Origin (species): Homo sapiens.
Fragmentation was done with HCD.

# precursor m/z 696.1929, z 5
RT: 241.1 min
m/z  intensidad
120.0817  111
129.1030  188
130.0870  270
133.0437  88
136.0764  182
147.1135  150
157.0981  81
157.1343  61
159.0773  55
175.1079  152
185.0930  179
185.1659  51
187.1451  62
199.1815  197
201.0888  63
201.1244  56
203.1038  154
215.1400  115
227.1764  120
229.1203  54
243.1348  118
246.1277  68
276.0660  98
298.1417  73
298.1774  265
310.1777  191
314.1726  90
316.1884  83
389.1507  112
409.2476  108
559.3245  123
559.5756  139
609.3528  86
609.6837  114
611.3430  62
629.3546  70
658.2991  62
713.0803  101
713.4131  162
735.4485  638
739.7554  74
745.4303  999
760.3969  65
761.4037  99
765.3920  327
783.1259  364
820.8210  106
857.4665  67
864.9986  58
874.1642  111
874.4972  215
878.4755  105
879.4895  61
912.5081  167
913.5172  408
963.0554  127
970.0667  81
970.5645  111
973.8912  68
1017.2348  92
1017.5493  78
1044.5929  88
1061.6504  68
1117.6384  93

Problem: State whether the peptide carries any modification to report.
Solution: Yes, modified as follows: carbamidomethylation on C9.

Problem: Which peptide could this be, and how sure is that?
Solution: TTLLEALDC(cam)ILPPTRPTDKPLRLPLQDVYK
Reliability: very strong
Alternatives: n/a

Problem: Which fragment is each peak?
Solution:
129.10: y1-H2O
130.09: y1-NH3
133.04: Imm-C(cam)
136.08: Imm-Y
147.11: y1
175.11: a2
185.09: b2-H2O
187.15: internal TL-CO
199.18: internal LL-CO
201.09: internal EA
201.12: internal LD-CO
203.10: b2
215.14: internal TL
227.18: internal LL
229.12: internal LD
243.13: internal LE
276.07: internal DC(cam)
298.18: b3-H2O
310.18: y2
314.17: internal LEA
316.19: b3
389.15: internal LDC(cam)
409.25: y3
611.34: b6-H2O
629.35: b6
713.08: y18^3+
713.41: y18^3+ 13C
735.45: y12^2+
745.43: y19^3+
783.13: y20^3+
820.82: y21^3+
857.47: b8
874.16: y22^3+
874.50: y22^3+ 13C
912.51: y23^3+
970.07: y16^2+
970.56: y16^2+ 13C
1117.64: y19^2+

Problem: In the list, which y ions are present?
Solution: y1, y2, y3, y12, y16, y18, y19, y20, y21, y22 and y23.

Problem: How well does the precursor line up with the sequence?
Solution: We calculate m/z 696.1895, so the error is +4.8 ppm.

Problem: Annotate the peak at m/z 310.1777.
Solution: At m/z 310.1777: y2, corresponding to the last 2 residues (YK), charge 1+.

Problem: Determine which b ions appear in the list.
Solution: b2, b3, b6 and b8.